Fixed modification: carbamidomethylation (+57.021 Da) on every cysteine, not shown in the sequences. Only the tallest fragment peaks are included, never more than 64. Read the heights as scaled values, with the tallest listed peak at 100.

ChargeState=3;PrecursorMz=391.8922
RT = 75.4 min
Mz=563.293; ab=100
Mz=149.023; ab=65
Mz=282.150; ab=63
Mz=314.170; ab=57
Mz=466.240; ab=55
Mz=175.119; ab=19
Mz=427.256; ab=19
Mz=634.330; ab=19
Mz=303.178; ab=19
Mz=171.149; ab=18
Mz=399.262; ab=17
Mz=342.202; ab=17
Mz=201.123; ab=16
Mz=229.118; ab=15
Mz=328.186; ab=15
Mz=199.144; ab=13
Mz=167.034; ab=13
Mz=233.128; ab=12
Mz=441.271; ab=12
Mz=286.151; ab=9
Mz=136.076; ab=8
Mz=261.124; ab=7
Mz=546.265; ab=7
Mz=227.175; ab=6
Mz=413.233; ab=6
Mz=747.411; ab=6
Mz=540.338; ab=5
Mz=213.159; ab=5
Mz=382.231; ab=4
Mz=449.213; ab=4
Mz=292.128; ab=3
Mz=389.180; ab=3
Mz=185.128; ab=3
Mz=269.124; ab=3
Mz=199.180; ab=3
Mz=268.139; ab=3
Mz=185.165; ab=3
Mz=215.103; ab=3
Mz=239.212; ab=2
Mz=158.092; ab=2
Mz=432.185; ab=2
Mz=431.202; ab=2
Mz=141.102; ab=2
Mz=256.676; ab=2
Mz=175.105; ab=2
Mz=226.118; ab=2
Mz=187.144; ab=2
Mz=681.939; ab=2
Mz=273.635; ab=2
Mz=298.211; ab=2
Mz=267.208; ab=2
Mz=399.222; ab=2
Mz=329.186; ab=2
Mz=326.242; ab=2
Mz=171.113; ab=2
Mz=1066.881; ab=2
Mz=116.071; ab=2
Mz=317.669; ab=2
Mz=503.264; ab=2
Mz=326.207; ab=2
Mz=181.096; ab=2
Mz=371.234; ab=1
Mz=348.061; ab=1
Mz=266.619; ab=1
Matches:
#1 VVDLLAPYQR (prob. 0.99)
Elemental formula: C54H88N14O15
Monoisotopic mass: 1172.6554 Da
Error: -0.5 ppm
Matched intensity: 80%
Protein: ATP synthase subunit beta (AXG93_1502s1050, A0A176WFE7)
Location: 218-227
Protein's organism: Marchantia polymorpha
Peak annotations:
136.076	immonium Y
158.092	y1-NH3
171.149	a2
175.119	y1
185.128	internal-LA
199.144	b2
199.180	internal-LL-CO
201.123	internal-DL-CO
215.103	internal-VD
227.175	internal-LL
229.118	internal-DL
233.128	internal-PY-CO
261.124	internal-PY
273.635	y4-NH3++
282.150	y4++
286.151	y2-NH3
292.128	internal-YQ
298.211	internal-LLA
303.178	y2
314.170	b3
317.669	y5++
328.186	internal-VDL
342.202	internal-DLL
389.180	internal-PYQ
399.262	a4
427.256	b4
441.271	internal-VDLL
449.213	y3-NH3
466.240	y3
540.338	b5
546.265	y4-NH3
563.293	y4
634.330	y5
747.411	y6

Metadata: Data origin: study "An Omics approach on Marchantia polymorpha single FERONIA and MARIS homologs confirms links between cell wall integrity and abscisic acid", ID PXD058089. Material from Marchantia polymorpha was analysed. Recorded for this sample: run type: fraction series; material: thallus with rhizoids; pooled conditions: Tak-1, Tak-2, Mpfer-1, Mpmri-1; extract: strong cation exchange fractionation; fraction: SCX fraction 7. Proteolytic enzyme: trypsin. Fragmentation: HCD; instrument: Q Exactive Plus.